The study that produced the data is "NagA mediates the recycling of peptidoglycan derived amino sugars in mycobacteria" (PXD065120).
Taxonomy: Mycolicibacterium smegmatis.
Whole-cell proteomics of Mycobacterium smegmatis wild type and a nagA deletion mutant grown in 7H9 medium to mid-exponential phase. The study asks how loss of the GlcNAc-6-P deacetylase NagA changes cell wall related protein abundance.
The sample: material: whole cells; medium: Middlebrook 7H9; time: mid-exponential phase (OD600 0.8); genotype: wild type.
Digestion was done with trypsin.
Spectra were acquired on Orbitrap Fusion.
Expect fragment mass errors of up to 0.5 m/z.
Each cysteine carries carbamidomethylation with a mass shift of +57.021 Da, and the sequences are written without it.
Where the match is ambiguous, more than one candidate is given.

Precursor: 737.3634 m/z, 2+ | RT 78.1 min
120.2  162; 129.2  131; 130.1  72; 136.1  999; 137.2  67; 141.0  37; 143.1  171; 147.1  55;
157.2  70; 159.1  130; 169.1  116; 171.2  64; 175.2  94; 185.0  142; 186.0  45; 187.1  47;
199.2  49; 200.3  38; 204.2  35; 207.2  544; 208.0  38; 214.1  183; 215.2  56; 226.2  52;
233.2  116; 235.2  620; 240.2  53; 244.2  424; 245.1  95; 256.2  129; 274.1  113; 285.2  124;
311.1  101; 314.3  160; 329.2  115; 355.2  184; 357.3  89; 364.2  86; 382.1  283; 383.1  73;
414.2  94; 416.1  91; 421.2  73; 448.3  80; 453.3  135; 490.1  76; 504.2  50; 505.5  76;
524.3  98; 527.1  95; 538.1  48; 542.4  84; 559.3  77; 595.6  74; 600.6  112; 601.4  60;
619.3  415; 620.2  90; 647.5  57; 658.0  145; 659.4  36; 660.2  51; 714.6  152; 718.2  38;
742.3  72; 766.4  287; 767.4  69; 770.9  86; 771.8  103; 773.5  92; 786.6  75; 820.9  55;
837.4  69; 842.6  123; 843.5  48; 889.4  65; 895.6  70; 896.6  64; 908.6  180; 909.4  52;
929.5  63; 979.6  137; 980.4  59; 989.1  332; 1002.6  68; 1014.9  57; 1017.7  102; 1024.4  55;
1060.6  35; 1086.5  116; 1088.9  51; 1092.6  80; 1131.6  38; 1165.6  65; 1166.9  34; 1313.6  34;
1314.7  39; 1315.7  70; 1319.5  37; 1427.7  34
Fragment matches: 136.1 -> imm(Y); 235.2 -> b2; 207.2 -> a2; 619.3 -> y6; 766.4 -> y7; 382.1 -> b3; 908.6 -> y9; 120.2 -> imm(F); 979.6 -> y10; 129.2 -> y1-H2O; 620.2 -> y6 isotope; 364.2 -> y3 or b3-H2O; 1092.6 -> y11; 383.1 -> b3 isotope; 767.4 -> y7 isotope; 980.4 -> y10 isotope; 147.1 -> y1; 504.2 -> y5-H2O; 187.1 -> y2-NH3; 204.2 -> y2
Call: AYFIAAAFPSACGK
Chance of being right: 0.99
Modified residues: only the fixed ones
Chemical formula: C69H100N16O18S
Calculated monoisotopic mass: 1472.7122 Da
Mass error: +0.0 ppm
Matched intensity: 38%
Backbone bonds with an ion: 8 of 13
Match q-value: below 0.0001
Protein's organism: Mycolicibacterium smegmatis
Precursor neutral mass: 1472.712 Da
Residues whose order the peaks leave open: A1-Y2, P9-C12